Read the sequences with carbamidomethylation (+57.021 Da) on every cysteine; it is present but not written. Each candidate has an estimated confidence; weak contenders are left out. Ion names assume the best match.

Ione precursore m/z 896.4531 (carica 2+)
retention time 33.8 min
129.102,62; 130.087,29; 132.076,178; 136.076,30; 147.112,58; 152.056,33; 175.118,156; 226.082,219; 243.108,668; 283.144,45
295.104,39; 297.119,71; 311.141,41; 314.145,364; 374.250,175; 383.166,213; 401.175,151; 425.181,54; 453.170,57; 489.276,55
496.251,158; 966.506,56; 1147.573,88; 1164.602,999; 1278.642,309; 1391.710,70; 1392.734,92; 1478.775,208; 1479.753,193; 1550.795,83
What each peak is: y10 = 1164.602 | b2 = 243.108 | b3 = 314.145 | y11 = 1278.642 | b2-NH3 = 226.082 | b4-H2O = 383.166 | y13 = 1478.775 | y3 = 374.250 | b5-H2O = 496.251 | y1 = 175.118 | b4 = 401.175 | y10-NH3 = 1147.573 | b3-NH3 = 297.119 | y12 = 1391.710 | y8 = 966.506 | y4 = 489.276 | Imm-Y = 136.076
Possible sequences:
  NQASLNPTNTVYDAKR (secure, 99%)
PTMs: none
Intensity explained: 81%
From protein: Uncharacterized protein (PANT1444_LOCUS8548, A0A7S0EII7)

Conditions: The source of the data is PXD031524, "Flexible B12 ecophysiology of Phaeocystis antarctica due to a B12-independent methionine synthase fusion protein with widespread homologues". Species sampled: Phaeocystis antarctica. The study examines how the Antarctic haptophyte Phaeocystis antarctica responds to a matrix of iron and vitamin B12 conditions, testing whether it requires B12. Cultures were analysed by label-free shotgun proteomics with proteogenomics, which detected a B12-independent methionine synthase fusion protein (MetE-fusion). Cleavage enzyme: trypsin. MS/MS acquired on Q Exactive.